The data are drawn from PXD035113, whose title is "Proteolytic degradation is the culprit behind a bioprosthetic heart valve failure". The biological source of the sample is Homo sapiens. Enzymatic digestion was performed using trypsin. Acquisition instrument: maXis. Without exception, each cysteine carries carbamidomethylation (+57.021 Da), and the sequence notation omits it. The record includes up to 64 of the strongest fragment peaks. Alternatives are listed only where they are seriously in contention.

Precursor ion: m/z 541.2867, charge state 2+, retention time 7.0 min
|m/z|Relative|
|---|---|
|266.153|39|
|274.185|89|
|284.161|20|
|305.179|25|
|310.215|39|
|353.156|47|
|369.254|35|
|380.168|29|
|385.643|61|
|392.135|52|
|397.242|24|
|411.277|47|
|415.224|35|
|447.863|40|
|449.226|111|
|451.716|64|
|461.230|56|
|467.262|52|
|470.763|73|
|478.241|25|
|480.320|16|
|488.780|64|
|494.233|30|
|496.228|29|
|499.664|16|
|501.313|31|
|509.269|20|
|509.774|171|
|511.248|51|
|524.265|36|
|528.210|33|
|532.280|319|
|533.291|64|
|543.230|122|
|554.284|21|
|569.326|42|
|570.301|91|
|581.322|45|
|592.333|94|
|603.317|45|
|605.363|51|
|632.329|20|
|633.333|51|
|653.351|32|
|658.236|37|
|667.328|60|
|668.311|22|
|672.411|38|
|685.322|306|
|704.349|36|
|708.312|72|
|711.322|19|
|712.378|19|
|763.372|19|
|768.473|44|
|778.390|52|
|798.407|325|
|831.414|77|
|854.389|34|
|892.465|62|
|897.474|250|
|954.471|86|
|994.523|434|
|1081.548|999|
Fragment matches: 305.179 -> y3 +GTK, 570.301 -> y5 +HQ, 685.322 -> y6 +D, 798.407 -> y7 +I, 897.474 -> y8 +V, 994.523 -> y9 +P, 284.161 -> b3 +SPV, 397.242 -> b4 +I, 415.224 -> y4-H2O, 266.153 -> b3-H2O, 532.280 -> precursor-H2O 2+, 494.233 -> internal-IDHQ
Leading candidate: SPVIDHQGTK (0.99)
Precursor error: +2.3 ppm
Matched intensity: 35%
Protein match: Complement C5 (C5, P01031)
Organism: Homo sapiens
Order not shown by the fragments: H6-Q7, G8-K10